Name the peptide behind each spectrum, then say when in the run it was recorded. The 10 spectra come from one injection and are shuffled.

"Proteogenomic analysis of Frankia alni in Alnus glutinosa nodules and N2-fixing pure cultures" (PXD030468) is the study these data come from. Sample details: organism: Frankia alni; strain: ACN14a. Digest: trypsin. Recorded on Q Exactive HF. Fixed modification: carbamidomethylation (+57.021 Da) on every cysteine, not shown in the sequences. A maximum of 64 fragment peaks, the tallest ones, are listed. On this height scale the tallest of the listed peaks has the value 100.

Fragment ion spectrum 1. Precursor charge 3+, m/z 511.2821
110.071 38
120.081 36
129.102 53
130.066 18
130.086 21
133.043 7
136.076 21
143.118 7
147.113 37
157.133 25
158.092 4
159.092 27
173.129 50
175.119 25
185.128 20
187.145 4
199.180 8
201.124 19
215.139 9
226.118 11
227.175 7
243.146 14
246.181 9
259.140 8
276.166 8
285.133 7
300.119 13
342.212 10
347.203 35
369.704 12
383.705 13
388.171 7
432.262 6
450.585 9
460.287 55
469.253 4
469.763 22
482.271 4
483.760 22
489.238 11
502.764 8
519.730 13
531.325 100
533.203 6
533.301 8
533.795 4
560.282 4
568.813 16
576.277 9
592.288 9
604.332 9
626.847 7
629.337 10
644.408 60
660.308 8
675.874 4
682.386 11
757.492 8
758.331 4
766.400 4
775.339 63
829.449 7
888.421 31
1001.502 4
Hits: {"NKVSCADILALATR": "99%"}
Explained peaks:
- 531.325: y5
- 775.339: b7
- 644.408: y6
- 460.287: y4
- 347.203: y3
- 888.421: b8
- 157.133: internal LA-CO
- 175.119: y1
- 185.128: internal LA
- 243.146: b2
- 226.118: b2-NH3
- 342.212: b3
- 259.140: y2-NH3
- 199.180: internal IL-CO
- 757.492: y7
- 660.308: b6
- 276.166: y2
- 388.171: b7^2+
- 133.043: imm. C(cam)
- 227.175: internal IL
- 158.092: y1-NH3
- 1001.502: b9
Eluted at 45.7 min

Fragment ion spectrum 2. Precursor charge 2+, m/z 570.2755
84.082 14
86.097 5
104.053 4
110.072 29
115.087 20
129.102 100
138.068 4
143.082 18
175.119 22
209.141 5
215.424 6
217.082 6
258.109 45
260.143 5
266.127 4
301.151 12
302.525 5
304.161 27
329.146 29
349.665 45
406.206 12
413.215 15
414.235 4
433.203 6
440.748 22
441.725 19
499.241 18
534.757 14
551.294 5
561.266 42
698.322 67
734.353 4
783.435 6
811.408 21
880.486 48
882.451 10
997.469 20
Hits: {"AADALHQEER": "99%"}
Explained peaks:
- 698.322: y5
- 258.109: b3
- 349.665: y5^2+
- 561.266: y4
- 110.072: imm. H
- 329.146: b4
- 304.161: y2
- 175.119: y1
- 811.408: y6
- 997.469: y8
- 115.087: a2
- 441.725: y7^2+
- 499.241: y8^2+
- 143.082: b2
- 534.757: y9^2+
- 406.206: y6^2+
- 301.151: a4
- 882.451: y7
- 433.203: y3
- 86.097: imm. L/I
- 266.127: internal HQ
Eluted at 10.5 min

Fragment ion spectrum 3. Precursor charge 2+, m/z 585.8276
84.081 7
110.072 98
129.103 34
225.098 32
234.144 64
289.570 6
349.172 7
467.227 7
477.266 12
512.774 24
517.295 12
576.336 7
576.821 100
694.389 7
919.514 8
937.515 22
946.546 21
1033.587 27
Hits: {"HSDIKIKDSK": "99%"}
Explained peaks:
- 576.821: prec-H2O^2+
- 110.072: imm. H
- 234.144: y2
- 129.103: y1-H2O
- 225.098: b2
- 1033.587: y9
- 512.774: b9^2+
- 937.515: b8
- 946.546: y8
- 477.266: y4
- 517.295: y9^2+
- 84.081: imm. K-NH3
- 349.172: y3
- 694.389: b6
Eluted at 3.7 min

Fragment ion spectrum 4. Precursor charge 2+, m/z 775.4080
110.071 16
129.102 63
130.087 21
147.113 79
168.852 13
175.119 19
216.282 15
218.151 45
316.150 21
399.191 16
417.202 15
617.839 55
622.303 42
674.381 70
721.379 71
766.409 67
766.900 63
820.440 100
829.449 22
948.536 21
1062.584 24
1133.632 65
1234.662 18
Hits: {"SDLTANKVVSSETAK": "99%"}
Explained peaks:
- 820.440: y8
- 147.113: y1
- 721.379: y7
- 674.381: y13^2+
- 766.409: prec-H2O^2+
- 1133.632: y11
- 129.102: y1-H2O
- 766.900: prec-NH3^2+
- 617.839: y12^2+
- 218.151: y2
- 622.303: y6
- 1062.584: y10
- 829.449: b8
- 316.150: b3
- 130.087: y1-NH3
- 948.536: y9
- 1234.662: y12
- 399.191: b4-H2O
- 417.202: b4
Eluted at 22.4 min

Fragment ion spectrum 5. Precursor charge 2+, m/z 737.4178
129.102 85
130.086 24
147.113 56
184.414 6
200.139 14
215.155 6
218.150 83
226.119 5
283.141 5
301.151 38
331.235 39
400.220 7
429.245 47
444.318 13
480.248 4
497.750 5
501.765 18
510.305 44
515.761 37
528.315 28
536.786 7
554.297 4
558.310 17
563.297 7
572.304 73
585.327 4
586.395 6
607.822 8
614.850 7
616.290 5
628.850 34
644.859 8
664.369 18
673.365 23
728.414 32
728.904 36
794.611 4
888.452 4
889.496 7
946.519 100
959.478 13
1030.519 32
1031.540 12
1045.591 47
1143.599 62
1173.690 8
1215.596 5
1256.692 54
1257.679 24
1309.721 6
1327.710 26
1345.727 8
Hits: {"KGDKVGSSEAALLAK": "99%"}
Explained peaks:
- 946.519: y10
- 129.102: y1-H2O
- 218.150: y2
- 572.304: b12^2+
- 1143.599: b12
- 147.113: y1
- 1256.692: b13
- 1045.591: y11
- 429.245: b4
- 510.305: b5-H2O
- 331.235: y3
- 301.151: b3
- 515.761: b11^2+
- 728.904: prec-NH3^2+
- 628.850: b13^2+
- 728.414: prec-H2O^2+
- 1030.519: b11
- 528.315: b5
- 1327.710: b14
- 130.086: y1-NH3
- 673.365: y14^2+
- 664.369: b14^2+
- 200.139: y2-H2O
- 444.318: y4
- 959.478: b10
- 644.859: y13^2+
- 1173.690: y12
- 1345.727: y14
- 889.496: y9
- 563.297: b12-H2O^2+
- 400.220: internal GDKV
- 586.395: y6
- 1309.721: b14-H2O
- 283.141: b3-H2O
- 480.248: b10^2+
- 888.452: b9
- 585.327: b6
Eluted at 20.9 min

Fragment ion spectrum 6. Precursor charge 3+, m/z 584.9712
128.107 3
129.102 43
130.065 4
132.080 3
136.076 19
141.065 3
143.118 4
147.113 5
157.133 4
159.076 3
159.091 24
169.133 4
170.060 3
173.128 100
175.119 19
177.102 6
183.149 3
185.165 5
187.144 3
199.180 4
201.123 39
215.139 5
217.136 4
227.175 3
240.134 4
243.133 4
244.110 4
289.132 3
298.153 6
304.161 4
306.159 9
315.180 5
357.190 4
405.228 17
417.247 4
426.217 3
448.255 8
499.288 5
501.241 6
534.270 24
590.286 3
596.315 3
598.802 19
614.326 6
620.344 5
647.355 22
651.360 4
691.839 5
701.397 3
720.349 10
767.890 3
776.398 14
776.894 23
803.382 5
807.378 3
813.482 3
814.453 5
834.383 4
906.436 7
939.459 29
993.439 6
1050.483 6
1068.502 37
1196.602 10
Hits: {"SLLGWKEYELEVMR": "99%"}
Explained peaks:
- 173.128: a2
- 201.123: b2
- 1068.502: y8
- 939.459: y7
- 534.270: y4
- 159.091: imm. W
- 776.894: y12^2+
- 647.355: y5
- 598.802: y9^2+
- 136.076: imm. Y
- 175.119: y1
- 405.228: y3
- 776.398: y6
- 720.349: y11^2+
- 1196.602: y9
- 306.159: y2
- 501.241: internal GWKE
- 1050.483: y8-H2O
- 691.839: y10^2+
- 215.139: internal EL-CO
- 315.180: internal WK
- 199.180: internal LL-CO
- 243.133: internal EL
- 357.190: internal LGW
- 590.286: y9-NH3^2+
- 767.890: y12-H2O^2+
- 227.175: internal LL
- 289.132: y2-NH3
Eluted at 55.5 min

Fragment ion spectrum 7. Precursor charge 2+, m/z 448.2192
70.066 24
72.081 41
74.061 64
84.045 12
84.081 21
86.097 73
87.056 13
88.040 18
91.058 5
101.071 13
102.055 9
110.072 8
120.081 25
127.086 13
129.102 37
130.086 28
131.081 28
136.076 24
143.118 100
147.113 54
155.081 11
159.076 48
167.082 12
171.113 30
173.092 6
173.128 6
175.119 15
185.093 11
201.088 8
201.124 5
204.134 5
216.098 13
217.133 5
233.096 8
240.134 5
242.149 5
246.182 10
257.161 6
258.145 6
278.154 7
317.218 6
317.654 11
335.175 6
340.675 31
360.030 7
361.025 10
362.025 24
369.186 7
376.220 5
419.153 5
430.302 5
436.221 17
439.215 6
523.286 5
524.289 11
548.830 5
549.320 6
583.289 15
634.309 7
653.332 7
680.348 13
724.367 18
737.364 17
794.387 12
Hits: {"TGGPFGTMK": "99%"}
Explained peaks:
- 74.061: a1
- 147.113: y1
- 159.076: b2
- 129.102: y1-H2O
- 340.675: y6^2+
- 131.081: a2
- 130.086: y1-NH3
- 120.081: imm. F
- 70.066: imm. P
- 84.081: imm. K-NH3
- 737.364: y7
- 436.221: y4
- 583.289: y5
- 216.098: b3
- 680.348: y6
- 794.387: y8
- 369.186: y7^2+
- 278.154: y2
- 439.215: prec-H2O^2+
Eluted at 29.5 min

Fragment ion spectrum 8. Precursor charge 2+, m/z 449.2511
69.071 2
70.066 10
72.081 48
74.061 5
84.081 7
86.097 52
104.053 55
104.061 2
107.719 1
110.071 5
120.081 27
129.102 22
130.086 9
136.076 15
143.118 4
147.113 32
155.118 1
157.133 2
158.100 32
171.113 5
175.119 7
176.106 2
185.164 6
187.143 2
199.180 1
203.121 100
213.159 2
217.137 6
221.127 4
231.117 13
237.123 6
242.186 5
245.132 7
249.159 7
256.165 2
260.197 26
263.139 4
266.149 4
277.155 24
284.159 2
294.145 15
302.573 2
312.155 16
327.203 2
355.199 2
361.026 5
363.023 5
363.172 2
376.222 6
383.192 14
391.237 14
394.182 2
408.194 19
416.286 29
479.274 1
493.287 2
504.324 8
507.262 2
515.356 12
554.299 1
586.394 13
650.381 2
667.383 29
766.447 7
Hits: {"MVYLMIK": "99%"}
Explained peaks:
- 203.121: a2
- 104.053: imm. M
- 86.097: imm. L/I
- 72.081: imm. V
- 147.113: y1
- 667.383: y5
- 260.197: y2
- 277.155: internal YL
- 129.102: y1-H2O
- 408.194: internal YLM
- 136.076: imm. Y
- 391.237: y3
- 231.117: b2
- 130.086: y1-NH3
- 504.324: y4
- 84.081: imm. K-NH3
- 245.132: internal LM
- 249.159: internal YL-CO
- 766.447: y6
- 217.137: internal LM-CO
- 376.222: internal VYL
- 242.186: y2-H2O
- 263.139: internal VY
- 507.262: b4
- 394.182: b3
Eluted at 48.5 min

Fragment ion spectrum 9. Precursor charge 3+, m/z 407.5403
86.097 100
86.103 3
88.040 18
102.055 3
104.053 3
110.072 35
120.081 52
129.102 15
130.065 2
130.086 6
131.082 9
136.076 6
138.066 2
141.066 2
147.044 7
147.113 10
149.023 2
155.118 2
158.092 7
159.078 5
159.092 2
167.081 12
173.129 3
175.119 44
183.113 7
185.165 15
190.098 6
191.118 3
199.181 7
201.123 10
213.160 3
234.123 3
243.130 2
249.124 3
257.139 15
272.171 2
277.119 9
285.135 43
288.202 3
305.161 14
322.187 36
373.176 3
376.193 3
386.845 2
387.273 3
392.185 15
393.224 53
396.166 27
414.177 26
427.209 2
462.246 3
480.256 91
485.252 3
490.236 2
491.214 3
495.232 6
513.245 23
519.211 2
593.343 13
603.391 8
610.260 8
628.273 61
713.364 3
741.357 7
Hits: {"HFEVDLSAFR": "99%"}
Explained peaks:
- 86.097: imm. L/I
- 480.256: y4
- 628.273: b5
- 393.224: y3
- 120.081: imm. F
- 175.119: y1
- 285.135: b2
- 322.187: y2
- 110.072: imm. H
- 396.166: b3-H2O
- 414.177: b3
- 513.245: b4
- 88.040: imm. D
- 257.139: a2
- 305.161: y2-NH3
- 593.343: y5
- 201.123: internal LS
- 131.082: internal SA-CO
- 277.119: internal FE
- 610.260: b5-H2O
- 741.357: b6
- 183.113: internal LS-H2O
- 158.092: y1-NH3
- 495.232: b4-H2O
- 159.078: internal SA
- 173.129: internal LS-CO
- 485.252: a4
- 462.246: y4-H2O
- 102.055: imm. E
- 713.364: a6
- 491.214: internal FEVD
- 249.124: internal FE-CO
- 141.066: internal SA-H2O
Eluted at 50.0 min

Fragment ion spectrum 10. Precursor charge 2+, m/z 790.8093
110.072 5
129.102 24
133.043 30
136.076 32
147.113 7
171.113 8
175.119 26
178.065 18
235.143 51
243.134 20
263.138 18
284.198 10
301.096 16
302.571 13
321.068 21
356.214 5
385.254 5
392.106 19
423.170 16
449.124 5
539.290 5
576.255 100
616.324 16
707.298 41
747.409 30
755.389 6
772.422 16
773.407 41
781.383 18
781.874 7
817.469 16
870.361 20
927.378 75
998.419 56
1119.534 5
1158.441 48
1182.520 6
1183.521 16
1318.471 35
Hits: {"YVCCAGYMPCSGR": "99%"}
Explained peaks:
- 576.255: y5
- 927.378: y8
- 998.419: y9
- 235.143: a2
- 1158.441: y10
- 707.298: y6
- 1318.471: y11
- 136.076: imm. Y
- 133.043: imm. C(cam)
- 175.119: y1
- 321.068: internal CC
- 870.361: y7
- 392.106: internal CCA
- 263.138: b2
- 423.170: b3
- 449.124: internal CCAG
Eluted at 32.3 min